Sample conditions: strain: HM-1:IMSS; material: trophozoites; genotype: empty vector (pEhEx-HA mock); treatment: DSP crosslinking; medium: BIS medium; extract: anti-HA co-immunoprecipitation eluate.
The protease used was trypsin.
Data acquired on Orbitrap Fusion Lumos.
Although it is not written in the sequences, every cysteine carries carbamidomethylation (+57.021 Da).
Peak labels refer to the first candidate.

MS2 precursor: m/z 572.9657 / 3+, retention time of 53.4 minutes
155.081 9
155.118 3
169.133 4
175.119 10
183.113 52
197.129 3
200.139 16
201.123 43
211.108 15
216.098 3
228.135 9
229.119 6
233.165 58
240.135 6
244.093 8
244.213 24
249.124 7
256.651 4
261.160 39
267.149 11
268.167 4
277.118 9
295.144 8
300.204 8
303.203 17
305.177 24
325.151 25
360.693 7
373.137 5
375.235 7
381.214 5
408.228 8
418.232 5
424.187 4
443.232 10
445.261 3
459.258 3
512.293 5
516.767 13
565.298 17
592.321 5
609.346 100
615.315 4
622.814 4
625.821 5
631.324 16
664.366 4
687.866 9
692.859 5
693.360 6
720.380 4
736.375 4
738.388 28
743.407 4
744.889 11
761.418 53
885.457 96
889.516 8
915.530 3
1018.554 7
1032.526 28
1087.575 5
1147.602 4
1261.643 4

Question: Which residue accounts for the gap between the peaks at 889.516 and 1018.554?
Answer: A residue mass of 129.043, that of glutamate (E), matches the observed gap of 129.038.

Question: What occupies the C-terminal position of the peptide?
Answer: Lysine, written K.

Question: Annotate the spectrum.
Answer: 303.203: y3 +GVK, 418.232: y4 +D, 565.298: y5 +F, 664.366: y6 +V, 761.418: y7 +P, 381.214: y7(2+), 889.516: y8 +K, 445.261: y8(2+), 1018.554: y9 +E, 1147.602: y10 +E, 1261.643: y11 +N, 631.324: y11(2+), 687.866: y12(2+) +L, 744.889: y13(2+) +N, 229.119: b2 +EV, 743.407: y7-H2O, 622.814: y11-NH3(2+), 736.375: y13-NH3(2+), 211.108: b2-H2O, 325.151: b3-H2O, 201.123: a2, 373.137: NEE internal, 615.315: PVFDGV internal

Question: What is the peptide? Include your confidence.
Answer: EVNLNEEKPVFDGVK (prob. 99%)
Probably co-isolated: IFFEPHSIR (2+, m/z 573.31): 175.119: y1, 261.160: b2, 375.235: y3, 408.228: b3, 512.293: y4, 609.346: y5, 738.388: y6, 885.457: y7, 1032.526: y8